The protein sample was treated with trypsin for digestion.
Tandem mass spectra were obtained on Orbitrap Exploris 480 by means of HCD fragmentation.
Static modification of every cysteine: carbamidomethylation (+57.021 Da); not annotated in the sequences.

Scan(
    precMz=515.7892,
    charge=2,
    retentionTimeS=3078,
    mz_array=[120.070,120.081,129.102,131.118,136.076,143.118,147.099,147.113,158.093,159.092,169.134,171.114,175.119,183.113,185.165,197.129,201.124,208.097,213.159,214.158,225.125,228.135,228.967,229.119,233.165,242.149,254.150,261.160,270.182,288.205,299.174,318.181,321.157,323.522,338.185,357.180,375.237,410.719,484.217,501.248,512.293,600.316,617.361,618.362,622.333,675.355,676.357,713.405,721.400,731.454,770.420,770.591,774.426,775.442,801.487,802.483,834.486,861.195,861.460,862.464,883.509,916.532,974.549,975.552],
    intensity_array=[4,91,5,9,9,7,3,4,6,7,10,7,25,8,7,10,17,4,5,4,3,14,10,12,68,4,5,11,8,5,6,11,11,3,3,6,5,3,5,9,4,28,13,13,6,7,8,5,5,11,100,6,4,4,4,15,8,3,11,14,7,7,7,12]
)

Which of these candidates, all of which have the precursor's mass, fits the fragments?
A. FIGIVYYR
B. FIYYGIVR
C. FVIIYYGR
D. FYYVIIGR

Answer A: FIGIVYYR.

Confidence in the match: 99%
Ion assignments:
mz,ion
770.420,y6
120.081,immonium F
233.165,a2
600.316,y4
175.119,y1
261.160,b2
321.157,y2-17
318.181,b3
136.076,immonium Y
501.248,y3
270.182,internal GIV
143.118,internal IG-28
171.114,internal IG
185.165,internal IV-28
883.509,y7
158.093,y1-17
213.159,internal IV
484.217,y3-17
713.405,y5
338.185,y2